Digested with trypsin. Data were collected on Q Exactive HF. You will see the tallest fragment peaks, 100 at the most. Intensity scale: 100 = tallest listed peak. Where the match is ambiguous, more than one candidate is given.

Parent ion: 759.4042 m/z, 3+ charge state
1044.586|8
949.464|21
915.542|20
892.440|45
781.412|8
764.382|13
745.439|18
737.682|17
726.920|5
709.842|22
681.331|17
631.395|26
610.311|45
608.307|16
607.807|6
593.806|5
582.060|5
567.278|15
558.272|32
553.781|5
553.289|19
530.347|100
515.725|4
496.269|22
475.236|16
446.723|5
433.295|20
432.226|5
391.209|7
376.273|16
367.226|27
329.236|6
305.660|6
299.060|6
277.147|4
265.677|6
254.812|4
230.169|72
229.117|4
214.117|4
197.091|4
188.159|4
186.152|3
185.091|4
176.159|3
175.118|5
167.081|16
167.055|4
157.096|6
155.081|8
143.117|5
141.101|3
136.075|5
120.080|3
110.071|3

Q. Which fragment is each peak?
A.
m/z 110.071: imm(H)
m/z 155.081: int(GP)
m/z 157.096: int(PS-CO)
m/z 167.081: int(PS-H2O)
m/z 185.091: int(PS)
m/z 229.117: int(VE)
m/z 230.169: cleaved tag
m/z 265.677: y3²⁺
m/z 277.147: b3²⁺
m/z 305.660: b4²⁺
m/z 367.226: b1
m/z 376.273: y1
m/z 433.295: y2
m/z 446.723: b7²⁺
m/z 475.236: b8²⁺
m/z 496.269: b2
m/z 530.347: y3
m/z 553.289: b3
m/z 558.272: b10-H2O²⁺
m/z 567.278: b10²⁺
m/z 607.807: b11-H2O²⁺
m/z 610.311: b4
m/z 631.395: y4
m/z 681.331: b12²⁺
m/z 709.842: b13²⁺
m/z 745.439: y5
m/z 764.382: b6
m/z 892.440: b7
m/z 915.542: y7
m/z 949.464: b8
m/z 1044.586: y8

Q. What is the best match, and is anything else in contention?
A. {"(+229.16)-HEGGPGQGPSVEGLNTPGK(+229.16)": "99%"}

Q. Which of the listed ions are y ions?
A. y1, y2, y3, y4, y5, y7 and y8.

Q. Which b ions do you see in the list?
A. b1, b2, b3, b4, b6, b7, b8, b10, b12 and b13.